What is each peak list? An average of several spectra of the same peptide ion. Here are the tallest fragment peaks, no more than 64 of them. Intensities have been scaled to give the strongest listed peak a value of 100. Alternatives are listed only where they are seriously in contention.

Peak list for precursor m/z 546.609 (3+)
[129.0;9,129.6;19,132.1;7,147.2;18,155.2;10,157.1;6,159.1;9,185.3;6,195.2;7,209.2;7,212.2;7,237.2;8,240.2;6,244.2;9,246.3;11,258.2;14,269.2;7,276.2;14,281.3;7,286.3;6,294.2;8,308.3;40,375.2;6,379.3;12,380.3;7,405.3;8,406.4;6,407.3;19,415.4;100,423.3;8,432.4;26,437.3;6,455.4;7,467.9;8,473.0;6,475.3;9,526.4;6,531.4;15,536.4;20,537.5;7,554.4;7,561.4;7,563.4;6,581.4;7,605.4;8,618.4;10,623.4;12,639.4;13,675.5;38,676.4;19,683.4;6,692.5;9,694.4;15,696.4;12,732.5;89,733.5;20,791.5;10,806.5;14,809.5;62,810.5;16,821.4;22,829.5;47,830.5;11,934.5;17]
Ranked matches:
#1 IGHVESADPGGSVGVEK (99%)
Chemical formula: C69H112N20O26 | Intensity explained: 66% | Order not shown by the fragments: I1-H3
Matched peaks: 147.2 (y1), 276.2 (y2), 375.2 (y3), 432.4 (y4), 531.4 (y5), 618.4 (y6), 675.5 (y7), 732.5 (y8), 829.5 (y9), 415.4 (y9++), 473.0 (y10++), 308.3 (b3), 407.3 (b4), 536.4 (b5), 623.4 (b6), 694.4 (b7), 809.5 (b8), 405.3 (b8++), 554.4 (b12++), 258.2 (y2-H2O), 605.4 (b6-H2O), 791.5 (b8-H2O), 379.3 (a4), 537.5 (b5 iso1), 733.5 (y8 iso1), 810.5 (b8 iso1), 830.5 (y9 iso1)

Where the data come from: The sample material stems from Zea mays. The fragments were produced by HCD. Fragments were measured at unit resolution, so match them within 0.5 m/z.